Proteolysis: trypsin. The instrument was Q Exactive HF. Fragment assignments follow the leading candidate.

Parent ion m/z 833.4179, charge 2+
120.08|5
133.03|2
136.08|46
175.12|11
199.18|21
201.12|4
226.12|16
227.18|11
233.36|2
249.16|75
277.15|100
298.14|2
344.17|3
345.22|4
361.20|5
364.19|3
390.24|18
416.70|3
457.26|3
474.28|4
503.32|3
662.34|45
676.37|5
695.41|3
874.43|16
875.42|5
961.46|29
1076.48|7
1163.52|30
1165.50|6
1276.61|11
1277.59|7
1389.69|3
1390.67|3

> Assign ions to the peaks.
b2 (277.15) | a2 (249.16) | Y immonium (136.08) | y5 (662.34) | y10 (1163.52) | y8 (961.46) | LL-CO internal (199.18) | b3 (390.24) | y7 (874.43) | y11 (1276.61) | LL internal (227.18) | y1 (175.12) | y9 (1076.48) | y2 (361.20) | IS internal (201.12) | y3 (474.28) | y12 (1389.69) | b4 (503.32) | y3-NH3 (457.26) | y2-NH3 (344.17)

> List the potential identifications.
YLLISDSPDGMIWR
ID confidence: secure

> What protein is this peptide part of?
SMP-30/Gluconolactonase/LRE-like region domain-containing protein (IFM46972_03115, A0A8H3NC31, Aspergillus udagawae), residues 197 to 210 (other genes whose proteins hold it: 4).